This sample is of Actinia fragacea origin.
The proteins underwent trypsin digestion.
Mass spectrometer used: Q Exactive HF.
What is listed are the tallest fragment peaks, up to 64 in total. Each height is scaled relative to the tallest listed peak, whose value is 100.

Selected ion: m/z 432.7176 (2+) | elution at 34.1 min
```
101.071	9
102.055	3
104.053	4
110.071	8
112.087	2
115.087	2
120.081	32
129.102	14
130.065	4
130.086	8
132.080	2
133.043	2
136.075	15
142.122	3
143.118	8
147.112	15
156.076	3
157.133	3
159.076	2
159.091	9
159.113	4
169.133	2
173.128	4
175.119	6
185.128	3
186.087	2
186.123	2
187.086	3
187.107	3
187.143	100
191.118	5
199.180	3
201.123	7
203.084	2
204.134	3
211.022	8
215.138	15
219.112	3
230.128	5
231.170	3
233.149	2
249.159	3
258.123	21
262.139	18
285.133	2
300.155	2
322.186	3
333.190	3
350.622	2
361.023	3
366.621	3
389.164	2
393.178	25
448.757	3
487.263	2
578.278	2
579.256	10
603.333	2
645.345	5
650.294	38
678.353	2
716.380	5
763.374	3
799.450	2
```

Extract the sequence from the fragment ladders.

In neutral form, the 2+ precursor at m/z 432.7176 has a mass of 863.421 Da.

y ladder, read from the C-terminal end, beginning with water plus a proton (19.018):
y1 147.112: +128.094 = K
y2 262.139: +115.027 = D
y3 393.178: +131.039 = M
y4 579.256: +186.078 = W
y5 650.294: +71.038 = A
y6 763.374: +113.080 = L/I
Gap from the last y ion to MH+: 101.05 = T

Calculated mass 863.421 Da; matched peptide TIAWMDK. The mass differences alone cannot distinguish L from I.

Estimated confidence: 99%
Peaks accounted for:
y1	147.112
y2	262.139
y3	393.178
y4	579.256
y5	650.294
y6	763.374
b2	215.138
y1-H2O	129.102
y1-NH3	130.086
a2	187.143
internal IA-CO	157.133
internal IA	185.128
internal AW-CO	230.128
internal AW	258.123
internal AWM	389.164
imm(M)	104.053
imm(W)	159.091